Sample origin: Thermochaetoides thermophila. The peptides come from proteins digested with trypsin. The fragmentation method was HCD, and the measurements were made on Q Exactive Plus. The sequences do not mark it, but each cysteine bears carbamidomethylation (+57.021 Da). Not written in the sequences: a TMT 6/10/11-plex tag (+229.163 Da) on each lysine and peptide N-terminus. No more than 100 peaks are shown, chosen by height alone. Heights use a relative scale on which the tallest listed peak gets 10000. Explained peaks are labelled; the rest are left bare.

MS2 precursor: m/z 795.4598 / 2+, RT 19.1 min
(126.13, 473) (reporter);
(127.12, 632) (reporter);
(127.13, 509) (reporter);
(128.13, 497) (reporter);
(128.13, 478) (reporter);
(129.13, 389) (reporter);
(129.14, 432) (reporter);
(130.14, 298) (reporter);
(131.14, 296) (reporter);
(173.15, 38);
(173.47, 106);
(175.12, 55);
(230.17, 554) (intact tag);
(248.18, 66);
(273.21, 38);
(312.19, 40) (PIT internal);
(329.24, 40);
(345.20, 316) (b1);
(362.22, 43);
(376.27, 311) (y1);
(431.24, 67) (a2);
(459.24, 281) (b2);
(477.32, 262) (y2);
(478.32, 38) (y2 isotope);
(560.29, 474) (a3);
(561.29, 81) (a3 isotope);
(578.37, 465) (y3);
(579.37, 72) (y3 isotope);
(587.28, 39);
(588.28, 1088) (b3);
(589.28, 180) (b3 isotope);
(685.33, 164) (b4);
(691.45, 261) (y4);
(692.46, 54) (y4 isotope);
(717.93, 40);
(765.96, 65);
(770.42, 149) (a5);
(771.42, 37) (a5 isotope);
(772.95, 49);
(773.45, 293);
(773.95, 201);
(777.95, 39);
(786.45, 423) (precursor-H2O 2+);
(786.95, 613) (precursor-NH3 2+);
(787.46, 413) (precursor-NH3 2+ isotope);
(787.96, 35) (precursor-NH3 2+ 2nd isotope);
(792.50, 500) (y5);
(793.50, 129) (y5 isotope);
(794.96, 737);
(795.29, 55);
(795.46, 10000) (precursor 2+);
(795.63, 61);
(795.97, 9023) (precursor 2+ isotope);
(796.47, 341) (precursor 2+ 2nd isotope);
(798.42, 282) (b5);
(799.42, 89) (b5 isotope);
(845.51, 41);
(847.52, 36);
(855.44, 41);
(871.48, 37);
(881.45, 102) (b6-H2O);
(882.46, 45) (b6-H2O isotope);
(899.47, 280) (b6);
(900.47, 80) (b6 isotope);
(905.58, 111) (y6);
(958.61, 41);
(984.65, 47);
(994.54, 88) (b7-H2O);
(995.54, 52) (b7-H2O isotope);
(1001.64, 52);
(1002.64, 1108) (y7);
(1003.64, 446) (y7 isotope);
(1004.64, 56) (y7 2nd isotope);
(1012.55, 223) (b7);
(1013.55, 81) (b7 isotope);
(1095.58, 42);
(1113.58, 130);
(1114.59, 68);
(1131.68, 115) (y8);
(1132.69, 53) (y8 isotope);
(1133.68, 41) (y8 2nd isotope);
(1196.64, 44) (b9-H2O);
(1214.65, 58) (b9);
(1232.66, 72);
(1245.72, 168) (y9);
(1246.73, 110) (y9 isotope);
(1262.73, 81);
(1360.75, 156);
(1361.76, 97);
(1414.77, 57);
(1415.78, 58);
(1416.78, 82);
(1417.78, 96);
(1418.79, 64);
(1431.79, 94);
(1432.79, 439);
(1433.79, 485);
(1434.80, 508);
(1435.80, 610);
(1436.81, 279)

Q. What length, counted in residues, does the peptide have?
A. Residues: 10.

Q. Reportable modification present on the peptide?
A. No reportable modification.

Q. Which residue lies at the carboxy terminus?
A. K, that is, lysine.

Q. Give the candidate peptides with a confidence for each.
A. DNEPITLTTK (confident, 99%)

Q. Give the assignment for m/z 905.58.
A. At m/z 905.58: y6, corresponding to the last 6 residues (ITLTTK), charge 1+.

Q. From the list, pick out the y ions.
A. y1, y2, y3, y4, y5, y6, y7, y8 and y9.